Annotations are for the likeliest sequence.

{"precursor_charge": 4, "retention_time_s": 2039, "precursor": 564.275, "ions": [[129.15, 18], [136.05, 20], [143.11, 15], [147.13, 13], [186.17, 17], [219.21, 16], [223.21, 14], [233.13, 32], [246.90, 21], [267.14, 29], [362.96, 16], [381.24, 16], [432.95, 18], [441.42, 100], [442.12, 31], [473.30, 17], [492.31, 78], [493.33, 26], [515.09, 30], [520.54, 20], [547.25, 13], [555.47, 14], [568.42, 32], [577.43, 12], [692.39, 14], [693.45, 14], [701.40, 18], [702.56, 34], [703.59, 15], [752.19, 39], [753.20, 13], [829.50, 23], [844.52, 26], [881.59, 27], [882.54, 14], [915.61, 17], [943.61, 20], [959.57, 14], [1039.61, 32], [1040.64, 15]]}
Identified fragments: 147.13 is y1 +K | 692.39 is y6 | 829.50 is y7 +H | 1039.61 is y9 +PI | 520.54 is y9 2+ | 577.43 is y10 2+ +N | 702.56 is y12 2+ +SY | 752.19 is y13 2+ +V | 267.14 is b2 +HE | 492.31 is b4 +PQ | 246.90 is b4 2+ | 129.15 is y1-H2O | 568.42 is y10-H2O 2+ | 693.45 is y12-H2O 2+ | 136.05 is imm Y | 493.33 is b4 isotope | 1040.64 is y9 isotope
What it could be:
1. HEPQPYVSYNPIHSSEIEK - very high
Modified residues: none | Molecular formula: C101H148N26O33 | Calculated monoisotopic mass: 2253.0702 Da | Share of listed intensity explained: 46% | Bond coverage: 9 of 18 | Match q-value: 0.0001 | From protein: START domain-containing protein (A0A913YAM3) | Residues: 27-45 | Precursor neutral mass: 2253.071 Da

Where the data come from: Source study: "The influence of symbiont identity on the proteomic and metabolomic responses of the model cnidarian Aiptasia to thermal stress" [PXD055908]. The specimen is from Exaiptasia diaphana. Experimental condition: material: host tissue fraction (symbionts removed). Proteins were digested with trypsin. Precursors were fragmented using HCD; instrument: Orbitrap Fusion Lumos. Fragment masses are of low resolution, good to about 0.5 m/z.